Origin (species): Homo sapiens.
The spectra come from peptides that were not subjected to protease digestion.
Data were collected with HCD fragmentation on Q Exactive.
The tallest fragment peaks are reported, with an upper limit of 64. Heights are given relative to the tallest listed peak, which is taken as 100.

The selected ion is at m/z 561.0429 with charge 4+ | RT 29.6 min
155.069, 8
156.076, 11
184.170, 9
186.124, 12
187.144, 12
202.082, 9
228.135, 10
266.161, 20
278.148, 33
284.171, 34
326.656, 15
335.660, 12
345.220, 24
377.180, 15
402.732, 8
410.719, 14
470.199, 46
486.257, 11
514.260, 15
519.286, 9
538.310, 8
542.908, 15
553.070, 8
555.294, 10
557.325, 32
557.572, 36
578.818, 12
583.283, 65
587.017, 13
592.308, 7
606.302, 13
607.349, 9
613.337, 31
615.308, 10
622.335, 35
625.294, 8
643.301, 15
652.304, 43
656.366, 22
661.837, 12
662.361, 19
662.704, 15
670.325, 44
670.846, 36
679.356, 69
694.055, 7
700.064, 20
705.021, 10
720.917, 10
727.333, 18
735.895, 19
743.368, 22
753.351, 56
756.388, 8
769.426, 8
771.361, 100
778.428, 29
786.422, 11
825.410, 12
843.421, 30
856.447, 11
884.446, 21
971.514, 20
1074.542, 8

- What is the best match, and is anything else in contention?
  [Gln->pyro-Glu]-QSRDISTLNSGKKSLETEHK
Probability correct: 99%

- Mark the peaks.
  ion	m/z
internal GK	186.124
internal NS	202.082
internal LN	228.135
y2-H2O	266.161
y2	284.171
b6-H2O^2+	326.656
b6^2+	335.660
b7-H2O^2+	377.180
b4	470.199
y8^2+	486.257
y4	514.260
y10^2+	578.818
b5	583.283
y11^2+	622.335
y5-H2O	625.294
y5	643.301
b6-H2O	652.304
y12-NH3^2+	670.846
y12^2+	679.356
y13^2+	735.895
a7	743.368
b7-H2O	753.351
y6	756.388
b7	771.361
y14^2+	786.422
y7-H2O	825.410
y7	843.421
a8	856.447
b8	884.446
y8	971.514

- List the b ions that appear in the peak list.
  b4, b5, b6, b7 and b8.

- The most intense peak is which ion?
  That peak, m/z 771.361, is b7: the first 7 residues (QSRDIST), charge 1+.